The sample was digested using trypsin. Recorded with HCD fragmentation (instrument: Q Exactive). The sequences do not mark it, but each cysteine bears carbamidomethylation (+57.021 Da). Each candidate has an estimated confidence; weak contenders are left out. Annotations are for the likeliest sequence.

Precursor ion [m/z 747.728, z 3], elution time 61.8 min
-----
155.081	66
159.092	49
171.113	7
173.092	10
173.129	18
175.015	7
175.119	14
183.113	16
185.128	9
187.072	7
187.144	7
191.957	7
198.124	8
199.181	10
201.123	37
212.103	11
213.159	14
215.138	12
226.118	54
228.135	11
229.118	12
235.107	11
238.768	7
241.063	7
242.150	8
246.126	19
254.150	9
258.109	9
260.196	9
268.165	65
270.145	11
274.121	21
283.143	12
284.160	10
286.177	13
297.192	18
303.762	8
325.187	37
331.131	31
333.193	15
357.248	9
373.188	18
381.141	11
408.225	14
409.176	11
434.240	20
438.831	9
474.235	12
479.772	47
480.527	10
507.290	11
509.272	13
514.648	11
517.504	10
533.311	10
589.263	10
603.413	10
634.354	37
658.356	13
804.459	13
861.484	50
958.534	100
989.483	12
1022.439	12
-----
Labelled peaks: 155.081 = b2-H2O, 159.092 = W immonium, 171.113 = internal AV, 173.092 = b2, 173.129 = internal IS-CO, 183.113 = internal IS-H2O, 187.144 = internal TL-CO, 201.123 = internal IS, 213.159 = internal LV, 215.138 = internal TL, 226.118 = internal PGA, 228.135 = internal GAV, 246.126 = internal CL-CO, 268.165 = b3-H2O, 274.121 = internal CL, 286.177 = b3, 325.187 = internal PGAV, 333.193 = y2, 373.188 = internal LVC, 434.240 = y3, 474.235 = internal TLVC, 479.772 = y9^2, 533.311 = y4, 634.354 = y5, 658.356 = b6, 804.459 = y7, 861.484 = y8, 958.534 = y9
ID: ATLVCLISDFYPGAVTVTWK
Chance of being right: 0.99
PTMs: only the fixed ones
Calculated mass: 2240.1551 Da
Cleavages seen: 10 of 19
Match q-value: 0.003
Stretches of unproven order: A1-T2, V4-L6, I7-Y11, A14-V15, W19-K20